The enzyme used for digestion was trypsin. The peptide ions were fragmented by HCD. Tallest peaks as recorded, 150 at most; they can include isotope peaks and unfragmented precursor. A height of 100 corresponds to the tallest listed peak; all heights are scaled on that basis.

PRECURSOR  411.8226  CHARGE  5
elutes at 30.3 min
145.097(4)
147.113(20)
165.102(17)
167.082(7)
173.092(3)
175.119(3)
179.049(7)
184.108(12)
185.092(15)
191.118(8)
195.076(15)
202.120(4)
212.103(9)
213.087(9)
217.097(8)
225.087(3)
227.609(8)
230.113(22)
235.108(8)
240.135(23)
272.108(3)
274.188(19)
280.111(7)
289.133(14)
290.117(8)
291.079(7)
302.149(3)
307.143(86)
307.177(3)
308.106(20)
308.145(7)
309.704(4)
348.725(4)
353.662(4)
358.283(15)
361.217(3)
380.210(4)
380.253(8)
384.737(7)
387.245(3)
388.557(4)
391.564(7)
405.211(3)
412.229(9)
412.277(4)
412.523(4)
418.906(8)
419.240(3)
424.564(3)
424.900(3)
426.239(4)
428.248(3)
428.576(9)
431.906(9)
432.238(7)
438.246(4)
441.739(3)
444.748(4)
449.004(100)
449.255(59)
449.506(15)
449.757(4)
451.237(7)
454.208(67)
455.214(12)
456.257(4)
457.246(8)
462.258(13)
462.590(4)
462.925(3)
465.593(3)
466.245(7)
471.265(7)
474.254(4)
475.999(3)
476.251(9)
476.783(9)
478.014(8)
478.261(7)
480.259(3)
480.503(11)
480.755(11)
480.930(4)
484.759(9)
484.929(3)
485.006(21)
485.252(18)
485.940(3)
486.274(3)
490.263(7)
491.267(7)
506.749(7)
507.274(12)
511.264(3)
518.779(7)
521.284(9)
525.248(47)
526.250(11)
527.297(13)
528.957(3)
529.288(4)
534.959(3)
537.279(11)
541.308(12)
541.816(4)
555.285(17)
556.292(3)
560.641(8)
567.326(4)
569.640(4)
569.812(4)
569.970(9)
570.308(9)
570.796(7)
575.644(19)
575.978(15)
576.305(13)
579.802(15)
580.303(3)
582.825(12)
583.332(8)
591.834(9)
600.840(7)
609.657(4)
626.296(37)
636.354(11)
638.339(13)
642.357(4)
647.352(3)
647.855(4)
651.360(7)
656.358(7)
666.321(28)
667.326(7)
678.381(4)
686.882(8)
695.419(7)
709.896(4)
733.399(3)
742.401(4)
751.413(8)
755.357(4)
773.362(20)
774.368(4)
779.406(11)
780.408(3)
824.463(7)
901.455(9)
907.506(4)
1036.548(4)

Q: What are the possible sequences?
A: TQTPRAELKEKFTAFC(+57.02)K - 90%

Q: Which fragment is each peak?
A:
  307.143 y2
  454.208 y3
  525.248 y4
  626.296 y5
  230.113 b2
  147.113 y1
  773.362 y6
  575.644 y14^3+
  575.978 y14^3+ isotope
  579.802 y9^2+
  289.133 y2-18
  455.214 y3 isotope
  526.250 y4 isotope
  213.087 b2-17
  212.103 b2-18
  901.455 y7
  290.117 y2-17
  227.609 y3^2+
  506.749 y8-18^2+
  451.237 y7^2+
  695.419 internal-PRAELK
  570.796 y9-18^2+
  308.145 y2 isotope
  755.357 y6-18
  567.326 internal-PRAEL
  202.120 a2
  774.368 y6 isotope
  424.564 y10^3+
  405.211 internal-EKF
  424.900 y10^3+ isotope
  580.303 y9^2+ isotope

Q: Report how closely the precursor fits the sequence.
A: Against the calculated m/z of 411.8197, the error is +7.1 ppm.

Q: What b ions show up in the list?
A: b2.